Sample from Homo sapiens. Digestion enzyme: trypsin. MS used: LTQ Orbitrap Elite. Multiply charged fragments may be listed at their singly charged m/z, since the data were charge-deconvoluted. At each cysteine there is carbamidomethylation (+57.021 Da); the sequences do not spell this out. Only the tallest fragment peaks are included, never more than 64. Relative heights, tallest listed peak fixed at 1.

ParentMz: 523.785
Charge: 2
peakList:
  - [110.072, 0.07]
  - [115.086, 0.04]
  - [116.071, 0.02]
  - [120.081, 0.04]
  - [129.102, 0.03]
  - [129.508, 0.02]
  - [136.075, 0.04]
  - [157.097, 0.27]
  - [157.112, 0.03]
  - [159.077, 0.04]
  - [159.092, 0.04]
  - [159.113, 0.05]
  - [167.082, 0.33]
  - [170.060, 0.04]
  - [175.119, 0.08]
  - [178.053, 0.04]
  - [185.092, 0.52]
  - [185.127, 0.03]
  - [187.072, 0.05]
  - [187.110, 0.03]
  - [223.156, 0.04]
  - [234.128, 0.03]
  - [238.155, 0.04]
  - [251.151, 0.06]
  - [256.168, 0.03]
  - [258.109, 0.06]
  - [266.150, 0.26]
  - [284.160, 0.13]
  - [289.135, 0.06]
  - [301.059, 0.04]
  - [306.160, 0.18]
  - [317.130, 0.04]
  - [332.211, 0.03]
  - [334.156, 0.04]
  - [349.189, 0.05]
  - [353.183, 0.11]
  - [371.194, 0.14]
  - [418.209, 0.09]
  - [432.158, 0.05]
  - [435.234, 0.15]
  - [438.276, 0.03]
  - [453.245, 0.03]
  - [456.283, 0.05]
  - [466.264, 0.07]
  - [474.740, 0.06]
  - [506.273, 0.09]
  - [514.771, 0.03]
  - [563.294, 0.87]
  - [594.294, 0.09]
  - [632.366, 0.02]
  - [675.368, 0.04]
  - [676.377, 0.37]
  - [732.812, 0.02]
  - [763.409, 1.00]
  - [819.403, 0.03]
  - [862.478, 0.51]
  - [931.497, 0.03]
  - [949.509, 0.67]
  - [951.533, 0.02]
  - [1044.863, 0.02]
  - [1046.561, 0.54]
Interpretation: PSVSLGAPYR [secure, 99%]
Elemental formula: C47H75N13O14
Explained intensity: 79%
Bonds covered: 8 of 9
Source protein: RNA-binding protein 14 (RBM14, Q96PK6)
Location: 277-286
Species: Homo sapiens
Residues the ladder does not order: P8-Y9
Identified fragments:
mz,ion
175.119,y1+
435.234,y3+
506.273,y4+
563.294,y5+
676.377,y6+
763.409,y7+
862.478,y8+
949.509,y9+
185.092,b2+
284.160,b3+
371.194,b4+
418.209,y3-NH3+
931.497,y9-H2O+
167.082,b2-H2O+
266.150,b3-H2O+
353.183,b4-H2O+
466.264,b5-H2O+
157.097,a2+
256.168,a3+
1046.561,prec+
136.075,imm. Y